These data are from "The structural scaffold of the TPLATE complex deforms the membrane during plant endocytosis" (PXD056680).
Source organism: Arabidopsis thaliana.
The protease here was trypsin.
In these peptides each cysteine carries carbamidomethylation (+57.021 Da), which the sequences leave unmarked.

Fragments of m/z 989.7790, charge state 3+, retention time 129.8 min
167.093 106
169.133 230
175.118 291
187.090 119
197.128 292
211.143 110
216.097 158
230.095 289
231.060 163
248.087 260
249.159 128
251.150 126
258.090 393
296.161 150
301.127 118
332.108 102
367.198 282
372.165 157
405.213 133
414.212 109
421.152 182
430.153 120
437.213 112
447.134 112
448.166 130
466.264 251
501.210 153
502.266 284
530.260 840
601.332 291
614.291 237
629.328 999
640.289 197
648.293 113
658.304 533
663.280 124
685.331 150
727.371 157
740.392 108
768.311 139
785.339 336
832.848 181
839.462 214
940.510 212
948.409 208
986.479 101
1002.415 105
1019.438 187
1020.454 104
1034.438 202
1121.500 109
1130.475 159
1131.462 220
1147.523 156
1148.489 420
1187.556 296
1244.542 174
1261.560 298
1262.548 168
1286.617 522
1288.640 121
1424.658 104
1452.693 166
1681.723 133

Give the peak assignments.
y2+ +ND (248.087), y6+ (648.293), y7+ +H (785.339), y8+ +Y (948.409), y9+ +A (1019.438), y10+ +E (1148.489), y11+ +I (1261.560), y14+ +PCY (1681.723), y20++ (1121.500), b2+ +VP (197.128), b5+ +PTA (466.264), b6+ +Y (629.328), b8+ +PL (839.462), b9+ +T (940.510), b13+ (1286.617), y2-NH3+ (231.060), y3-NH3+ (332.108), y4-NH3+ (447.134), y7-NH3+ (768.311), y9-NH3+ (1002.415), y9-H2O++ (501.210), y10-H2O+ (1130.475), y10-NH3+ (1131.462), y11-NH3+ (1244.542), y14-NH3++ (832.848), a2+ (169.133), a6+ (601.332), internal PL (211.143), internal TN (216.097), internal PC-CO (230.095), internal HL (251.150), internal PC (258.090), internal PPT (296.161), internal YH (301.127), internal PPTA (367.198), internal AYH (372.165), internal YHL (414.212), internal PCY (421.152), internal HLAD (437.213), internal PPTAY (530.260), internal PCYIE (663.280)

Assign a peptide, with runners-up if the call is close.
VPPTAYPLTGSSDPCYIEAYHLADTND
Estimated confidence: 99%

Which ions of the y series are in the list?
y2, y6, y7, y8, y9, y10, y11, y14 and y20.